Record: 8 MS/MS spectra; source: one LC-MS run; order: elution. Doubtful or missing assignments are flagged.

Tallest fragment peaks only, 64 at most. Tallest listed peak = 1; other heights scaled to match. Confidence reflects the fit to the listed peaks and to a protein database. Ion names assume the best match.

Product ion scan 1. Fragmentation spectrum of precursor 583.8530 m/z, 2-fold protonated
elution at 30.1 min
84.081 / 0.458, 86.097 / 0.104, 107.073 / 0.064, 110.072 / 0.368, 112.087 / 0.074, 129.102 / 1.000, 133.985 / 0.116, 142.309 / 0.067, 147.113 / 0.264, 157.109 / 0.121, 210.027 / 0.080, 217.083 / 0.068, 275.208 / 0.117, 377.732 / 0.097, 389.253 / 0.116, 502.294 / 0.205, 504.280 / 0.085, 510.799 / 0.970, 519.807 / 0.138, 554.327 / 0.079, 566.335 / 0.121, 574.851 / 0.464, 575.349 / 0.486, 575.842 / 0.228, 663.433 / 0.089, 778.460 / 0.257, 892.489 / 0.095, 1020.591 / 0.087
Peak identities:
| m/z | ion |
|---|---|
| 147.113 | y1 |
| 275.208 | y2 |
| 389.253 | y3 |
| 504.280 | y4 |
| 663.433 | b6 |
| 778.460 | b7 |
| 892.489 | b8 |
| 1020.591 | b9 |
| 510.799 | b9++ |
| 129.102 | y1-H2O |
| 502.294 | b9-NH3++ |
| 574.851 | precursor-H2O++ |
| 575.349 | precursor-NH3++ |
| 84.081 | imm. K-NH3 |
| 86.097 | imm. L/I |
| 112.087 | imm. R-NH3 |
Suggested sequence: RPLPAKDNKK, probable
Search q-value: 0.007 | Order taken from the database: R1-K6

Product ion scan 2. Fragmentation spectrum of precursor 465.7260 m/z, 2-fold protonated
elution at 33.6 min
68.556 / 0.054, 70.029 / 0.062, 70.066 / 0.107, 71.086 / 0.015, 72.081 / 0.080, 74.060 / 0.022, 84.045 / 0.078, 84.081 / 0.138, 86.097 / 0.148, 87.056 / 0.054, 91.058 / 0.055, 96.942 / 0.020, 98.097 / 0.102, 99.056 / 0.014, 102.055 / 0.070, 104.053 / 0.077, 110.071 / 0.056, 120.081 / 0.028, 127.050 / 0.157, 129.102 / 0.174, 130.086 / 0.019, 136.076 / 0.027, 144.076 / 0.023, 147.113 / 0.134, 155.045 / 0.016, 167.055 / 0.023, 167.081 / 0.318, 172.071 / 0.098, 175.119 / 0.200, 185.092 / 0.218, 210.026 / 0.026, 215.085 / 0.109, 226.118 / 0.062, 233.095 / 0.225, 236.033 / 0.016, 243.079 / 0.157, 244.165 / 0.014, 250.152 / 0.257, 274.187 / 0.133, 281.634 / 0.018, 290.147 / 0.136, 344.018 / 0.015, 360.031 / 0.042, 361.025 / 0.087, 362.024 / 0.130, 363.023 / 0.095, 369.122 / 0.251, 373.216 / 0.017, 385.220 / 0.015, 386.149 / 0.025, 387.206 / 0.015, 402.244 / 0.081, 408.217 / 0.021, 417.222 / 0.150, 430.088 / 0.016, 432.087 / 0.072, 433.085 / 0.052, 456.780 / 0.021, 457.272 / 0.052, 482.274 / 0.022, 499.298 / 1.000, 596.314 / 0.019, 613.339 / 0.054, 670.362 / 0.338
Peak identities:
| m/z | ion |
|---|---|
| 175.119 | y1 |
| 274.187 | y2 |
| 402.244 | y3 |
| 499.298 | y4 |
| 250.152 | y4++ |
| 613.339 | y5 |
| 670.362 | y6 |
| 385.220 | y3-NH3 |
| 482.274 | y4-NH3 |
| 596.314 | y5-NH3 |
| 243.079 | b2-H2O |
| 102.055 | a1 |
| 233.095 | a2 |
| 144.076 | internal GN-CO |
| 172.071 | internal GN |
| 226.118 | internal PQ |
| 70.066 | imm. P |
| 72.081 | imm. V |
| 84.045 | imm. E-H2O |
| 87.056 | imm. N |
| 104.053 | imm. M |
Suggested sequence: EMGNPQVR, confident
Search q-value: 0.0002 | Organism: Drosophila melanogaster | Order taken from the database: E1-M2

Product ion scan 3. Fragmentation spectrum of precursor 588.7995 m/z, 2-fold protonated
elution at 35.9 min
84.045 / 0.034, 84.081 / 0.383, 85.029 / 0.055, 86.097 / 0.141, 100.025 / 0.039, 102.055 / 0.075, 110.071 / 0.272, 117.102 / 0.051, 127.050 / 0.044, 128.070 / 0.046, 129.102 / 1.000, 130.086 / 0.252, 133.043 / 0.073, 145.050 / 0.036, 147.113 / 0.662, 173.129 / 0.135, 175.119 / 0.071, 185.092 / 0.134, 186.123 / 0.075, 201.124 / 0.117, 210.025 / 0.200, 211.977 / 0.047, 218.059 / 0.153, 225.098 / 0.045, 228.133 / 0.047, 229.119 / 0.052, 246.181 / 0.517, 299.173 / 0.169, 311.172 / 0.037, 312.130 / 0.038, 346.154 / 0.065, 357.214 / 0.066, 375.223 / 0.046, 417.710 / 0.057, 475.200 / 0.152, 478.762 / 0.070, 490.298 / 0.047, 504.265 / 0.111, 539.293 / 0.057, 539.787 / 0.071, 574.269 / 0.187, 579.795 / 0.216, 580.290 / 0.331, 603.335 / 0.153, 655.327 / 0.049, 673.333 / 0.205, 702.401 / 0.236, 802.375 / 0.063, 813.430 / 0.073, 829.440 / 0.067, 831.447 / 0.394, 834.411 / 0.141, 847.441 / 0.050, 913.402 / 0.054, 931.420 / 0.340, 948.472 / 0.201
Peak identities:
| m/z | ion |
|---|---|
| 147.113 | y1 |
| 246.181 | y2 |
| 375.223 | y3 |
| 504.265 | y4 |
| 603.335 | y5 |
| 702.401 | y6 |
| 831.447 | y7 |
| 218.059 | b2 |
| 346.154 | b3 |
| 475.200 | b4 |
| 574.269 | b5 |
| 673.333 | b6 |
| 802.375 | b7 |
| 931.420 | b8 |
| 129.102 | y1-H2O |
| 130.086 | y1-NH3 |
| 357.214 | y3-H2O |
| 813.430 | y7-H2O |
| 655.327 | b6-H2O |
| 913.402 | b8-H2O |
| 133.043 | a1 |
| 579.795 | precursor-H2O++ |
| 580.290 | precursor-NH3++ |
| 186.123 | internal GK |
| 201.124 | internal EV-CO |
| 229.119 | internal EV |
| 84.045 | imm. E-H2O |
| 84.081 | imm. K-NH3 |
| 102.055 | imm. E |
Suggested sequence: C[Carbamidomethyl]GKEVVEEVK, confident
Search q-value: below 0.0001 | Organism: Drosophila melanogaster | Order taken from the database: C1-G2

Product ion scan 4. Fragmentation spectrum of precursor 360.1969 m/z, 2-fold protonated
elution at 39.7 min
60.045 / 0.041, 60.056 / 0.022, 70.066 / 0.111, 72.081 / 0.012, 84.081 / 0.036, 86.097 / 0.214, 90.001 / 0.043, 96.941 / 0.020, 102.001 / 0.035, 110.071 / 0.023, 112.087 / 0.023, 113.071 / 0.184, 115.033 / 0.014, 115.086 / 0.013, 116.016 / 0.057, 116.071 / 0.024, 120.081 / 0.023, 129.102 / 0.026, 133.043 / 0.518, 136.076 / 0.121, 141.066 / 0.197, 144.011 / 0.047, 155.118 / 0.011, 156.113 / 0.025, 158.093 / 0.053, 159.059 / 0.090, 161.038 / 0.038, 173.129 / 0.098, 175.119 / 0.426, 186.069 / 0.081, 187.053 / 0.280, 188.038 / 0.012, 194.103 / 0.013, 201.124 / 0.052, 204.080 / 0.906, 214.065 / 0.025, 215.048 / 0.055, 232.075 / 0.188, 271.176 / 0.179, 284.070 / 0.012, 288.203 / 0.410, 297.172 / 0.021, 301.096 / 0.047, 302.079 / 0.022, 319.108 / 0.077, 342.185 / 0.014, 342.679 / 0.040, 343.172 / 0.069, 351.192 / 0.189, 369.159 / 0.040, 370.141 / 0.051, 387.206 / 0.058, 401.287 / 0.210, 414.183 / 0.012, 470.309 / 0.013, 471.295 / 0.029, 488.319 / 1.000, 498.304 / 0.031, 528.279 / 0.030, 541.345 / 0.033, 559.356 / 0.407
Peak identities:
| m/z | ion |
|---|---|
| 488.319 | y5 |
| 559.356 | y6 |
| 232.075 | b2 |
| 129.102 | y1-H2O |
| 471.295 | y5-NH3 |
| 214.065 | b2-H2O |
| 133.043 | a1 |
| 204.080 | a2 |
| 351.192 | precursor-H2O++ |
| 72.081 | imm. V |
| 84.081 | imm. K-NH3 |
Suggested sequence: C[Carbamidomethyl]AKGGVK, possible

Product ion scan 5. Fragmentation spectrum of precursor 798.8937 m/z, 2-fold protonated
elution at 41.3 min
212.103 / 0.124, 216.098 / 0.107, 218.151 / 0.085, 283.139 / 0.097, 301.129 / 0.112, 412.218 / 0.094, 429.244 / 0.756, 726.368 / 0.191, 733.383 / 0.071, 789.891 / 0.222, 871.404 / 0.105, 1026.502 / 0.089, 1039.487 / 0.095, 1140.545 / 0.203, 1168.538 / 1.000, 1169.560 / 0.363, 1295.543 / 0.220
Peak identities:
| m/z | ion |
|---|---|
| 218.151 | y2 |
| 429.244 | y4 |
| 726.368 | y7 |
| 733.383 | y15++ |
| 871.404 | b9 |
| 1039.487 | b11 |
| 1168.538 | b12 |
| 412.218 | y4-NH3 |
| 1140.545 | a12 |
| 789.891 | precursor-H2O++ |
| 212.103 | internal PN |
| 283.139 | internal PNA |
Suggested sequence: MPGSRPSSAPAEPNAK, probable
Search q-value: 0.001 | Organism: Drosophila melanogaster | Order taken from the database: P2-A9, P10-A11, P13-N14, A15-K16

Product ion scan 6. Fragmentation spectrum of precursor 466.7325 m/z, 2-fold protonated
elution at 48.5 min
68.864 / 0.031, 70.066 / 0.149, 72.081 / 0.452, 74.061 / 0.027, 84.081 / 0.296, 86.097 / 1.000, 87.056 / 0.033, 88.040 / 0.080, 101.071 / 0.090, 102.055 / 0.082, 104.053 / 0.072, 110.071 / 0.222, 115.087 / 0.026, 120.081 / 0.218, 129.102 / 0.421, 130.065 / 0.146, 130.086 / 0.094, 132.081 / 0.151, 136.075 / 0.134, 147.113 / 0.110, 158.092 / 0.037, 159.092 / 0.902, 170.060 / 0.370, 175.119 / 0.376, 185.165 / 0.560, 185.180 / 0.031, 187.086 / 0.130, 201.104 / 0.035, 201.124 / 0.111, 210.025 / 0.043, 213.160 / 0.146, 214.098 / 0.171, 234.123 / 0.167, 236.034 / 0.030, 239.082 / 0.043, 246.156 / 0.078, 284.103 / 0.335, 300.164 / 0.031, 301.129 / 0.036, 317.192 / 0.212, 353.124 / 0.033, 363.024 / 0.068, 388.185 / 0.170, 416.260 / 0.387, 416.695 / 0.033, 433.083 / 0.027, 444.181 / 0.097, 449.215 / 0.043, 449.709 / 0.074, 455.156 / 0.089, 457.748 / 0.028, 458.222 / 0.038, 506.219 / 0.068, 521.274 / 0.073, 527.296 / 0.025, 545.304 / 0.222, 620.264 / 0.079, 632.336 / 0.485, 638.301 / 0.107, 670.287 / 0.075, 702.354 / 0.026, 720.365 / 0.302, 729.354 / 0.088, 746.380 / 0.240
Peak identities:
| m/z | ion |
|---|---|
| 175.119 | y1 |
| 246.156 | y2 |
| 317.192 | y3 |
| 416.260 | y4 |
| 545.304 | y5 |
| 632.336 | y6 |
| 746.380 | y7 |
| 301.129 | b2 |
| 158.092 | y1-NH3 |
| 300.164 | y3-NH3 |
| 527.296 | y5-H2O |
| 729.354 | y7-NH3 |
| 284.103 | b2-NH3 |
| 670.287 | b6-NH3 |
| 458.222 | precursor-NH3++ |
| 72.081 | imm. V |
| 87.056 | imm. N |
| 102.055 | imm. E |
| 159.092 | imm. W |
Suggested sequence: WNSEVAAR, confident
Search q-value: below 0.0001 | Organism: Drosophila melanogaster | Order taken from the database: none

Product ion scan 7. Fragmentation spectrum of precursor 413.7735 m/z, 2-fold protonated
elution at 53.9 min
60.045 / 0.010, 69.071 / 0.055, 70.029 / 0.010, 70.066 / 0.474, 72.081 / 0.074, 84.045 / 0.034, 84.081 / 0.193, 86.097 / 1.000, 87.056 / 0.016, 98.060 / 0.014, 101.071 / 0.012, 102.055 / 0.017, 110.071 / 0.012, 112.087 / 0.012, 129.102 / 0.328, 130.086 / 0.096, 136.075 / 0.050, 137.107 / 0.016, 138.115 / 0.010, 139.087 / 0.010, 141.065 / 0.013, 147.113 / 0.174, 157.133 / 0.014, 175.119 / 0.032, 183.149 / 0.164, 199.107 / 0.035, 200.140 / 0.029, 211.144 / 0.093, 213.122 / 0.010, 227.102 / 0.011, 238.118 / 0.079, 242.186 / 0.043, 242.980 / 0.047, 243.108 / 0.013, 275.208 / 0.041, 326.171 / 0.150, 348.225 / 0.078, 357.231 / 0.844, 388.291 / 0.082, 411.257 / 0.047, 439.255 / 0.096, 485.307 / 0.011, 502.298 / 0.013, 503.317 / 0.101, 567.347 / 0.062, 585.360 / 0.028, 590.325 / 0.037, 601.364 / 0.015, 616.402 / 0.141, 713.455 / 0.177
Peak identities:
| m/z | ion |
|---|---|
| 147.113 | y1 |
| 275.208 | y2 |
| 388.291 | y3 |
| 503.317 | y4 |
| 616.402 | y5 |
| 713.455 | y6 |
| 357.231 | y6++ |
| 211.144 | b2 |
| 439.255 | b4 |
| 129.102 | y1-H2O |
| 130.086 | y1-NH3 |
| 485.307 | y4-H2O |
| 348.225 | y6-H2O++ |
| 183.149 | a2 |
| 411.257 | a4 |
| 242.186 | internal LK |
| 326.171 | internal PLD |
| 567.347 | internal PLDLK |
| 70.066 | imm. P |
| 84.081 | imm. K-NH3 |
| 86.097 | imm. L/I |
Suggested sequence: IPLDLKK, confident
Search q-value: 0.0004 | Order taken from the database: none

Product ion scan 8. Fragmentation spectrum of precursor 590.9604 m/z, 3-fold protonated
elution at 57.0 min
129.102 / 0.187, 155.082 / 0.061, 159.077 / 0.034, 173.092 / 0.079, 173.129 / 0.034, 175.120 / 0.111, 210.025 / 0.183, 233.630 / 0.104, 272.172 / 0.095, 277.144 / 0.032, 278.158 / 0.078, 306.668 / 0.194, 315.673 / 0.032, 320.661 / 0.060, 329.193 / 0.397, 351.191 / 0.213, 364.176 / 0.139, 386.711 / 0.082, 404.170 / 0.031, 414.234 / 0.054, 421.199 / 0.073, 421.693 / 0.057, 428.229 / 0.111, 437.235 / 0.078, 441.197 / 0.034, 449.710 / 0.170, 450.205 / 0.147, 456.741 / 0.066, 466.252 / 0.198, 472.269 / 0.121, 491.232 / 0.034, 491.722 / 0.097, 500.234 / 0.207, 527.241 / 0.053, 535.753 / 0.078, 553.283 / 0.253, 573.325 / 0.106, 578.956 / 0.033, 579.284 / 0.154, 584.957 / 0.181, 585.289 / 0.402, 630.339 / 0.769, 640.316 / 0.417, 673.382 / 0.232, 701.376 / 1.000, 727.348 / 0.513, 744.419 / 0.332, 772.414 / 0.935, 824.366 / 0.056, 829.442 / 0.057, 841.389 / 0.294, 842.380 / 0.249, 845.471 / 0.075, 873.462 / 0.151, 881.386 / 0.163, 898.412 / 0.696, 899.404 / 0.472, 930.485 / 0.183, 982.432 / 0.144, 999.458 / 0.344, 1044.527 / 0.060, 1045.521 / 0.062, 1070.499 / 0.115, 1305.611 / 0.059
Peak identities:
| m/z | ion |
|---|---|
| 175.120 | y1 |
| 272.172 | y2 |
| 329.193 | y3 |
| 466.252 | y4 |
| 233.630 | y4++ |
| 553.283 | y5 |
| 277.144 | y5++ |
| 640.316 | y6 |
| 320.661 | y6++ |
| 727.348 | y7 |
| 364.176 | y7++ |
| 841.389 | y8 |
| 421.199 | y8++ |
| 898.412 | y9 |
| 449.710 | y9++ |
| 999.458 | y10 |
| 500.234 | y10++ |
| 1070.499 | y11 |
| 535.753 | y11++ |
| 472.269 | b4 |
| 630.339 | b6 |
| 315.673 | b6++ |
| 701.376 | b7 |
| 351.191 | b7++ |
| 772.414 | b8 |
| 386.711 | b8++ |
| 873.462 | b9 |
| 437.235 | b9++ |
| 930.485 | b10 |
| 1044.527 | b11 |
| 1305.611 | b14 |
| 824.366 | y8-NH3 |
| 881.386 | y9-NH3 |
| 441.197 | y9-NH3++ |
| 982.432 | y10-NH3 |
| 491.232 | y10-H2O++ |
| 491.722 | y10-NH3++ |
| 527.241 | y11-NH3++ |
| 278.158 | b5-H2O++ |
| 306.668 | b6-H2O++ |
| 428.229 | b9-H2O++ |
| 456.741 | b10-H2O++ |
| 673.382 | a7 |
| 744.419 | a8 |
| 845.471 | a9 |
| 584.957 | precursor-H2O+++ |
| 585.289 | precursor-NH3+++ |
| 155.082 | internal GP |
| 159.077 | internal TG |
| 173.092 | internal AT |
Suggested sequence: RMALTGAATGNSSSHGPR, confident
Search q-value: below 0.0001 | Organism: Drosophila melanogaster | Order taken from the database: R1-L4, T5-G6

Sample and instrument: The biological material was derived from Drosophila melanogaster. Conditions of this sample: material: whole larvae lysate; extract: anti-Myc immunoprecipitation. Proteolytic enzyme: trypsin. Instrument: Q Exactive.